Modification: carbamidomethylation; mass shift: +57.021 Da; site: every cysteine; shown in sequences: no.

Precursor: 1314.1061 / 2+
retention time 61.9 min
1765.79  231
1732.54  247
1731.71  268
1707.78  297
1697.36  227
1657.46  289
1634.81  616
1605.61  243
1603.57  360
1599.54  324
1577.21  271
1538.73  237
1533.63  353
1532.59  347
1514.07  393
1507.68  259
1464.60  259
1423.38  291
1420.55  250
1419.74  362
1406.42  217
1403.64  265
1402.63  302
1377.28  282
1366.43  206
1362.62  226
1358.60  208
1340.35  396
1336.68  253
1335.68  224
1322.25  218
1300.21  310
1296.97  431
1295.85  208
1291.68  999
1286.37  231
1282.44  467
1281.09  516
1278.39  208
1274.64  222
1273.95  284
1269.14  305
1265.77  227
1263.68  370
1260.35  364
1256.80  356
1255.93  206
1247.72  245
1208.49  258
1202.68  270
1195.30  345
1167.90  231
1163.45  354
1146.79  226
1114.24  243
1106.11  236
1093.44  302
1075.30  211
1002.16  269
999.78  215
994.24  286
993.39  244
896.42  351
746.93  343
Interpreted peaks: [(1291.68, "y12"), (1634.81, "b14"), (1419.74, "y13"), (1603.57, "y15"), (1256.80, "y22++"), (1163.45, "y11"), (1533.63, "y14 M+1"), (896.42, "b7"), (1532.59, "y14"), (1731.71, "y16"), (1464.60, "b12"), (1208.49, "b10"), (1336.68, "b11"), (1420.55, "y13 M+1"), (1732.54, "y16 M+1"), (993.39, "y9"), (1765.79, "b15")]
Candidate: DVKQFYDQALQQAVMDDDANNAK
P(correct): 0.90
PTMs: none
Formula: C111H171N31O41S
Monoisotopic mass: 2626.1969 Da
Precursor mass error: +0.3 ppm
Intensity explained: 32%
Bond coverage: 9 of 22
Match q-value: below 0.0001
Species: Mus musculus
Neutral mass: 2626.198 Da
Order not shown by the fragments: V2-D7, A13-V14, D16-K23

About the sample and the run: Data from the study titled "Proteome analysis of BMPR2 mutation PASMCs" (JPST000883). The sample derives from Mus musculus. Experimental condition: material: pulmonary artery smooth muscle cells; treatment: hypoxia. Protein cleavage by trypsin. Tandem mass spectra were obtained on Orbitrap Fusion ETD. Fragment tolerance: 0.5 m/z.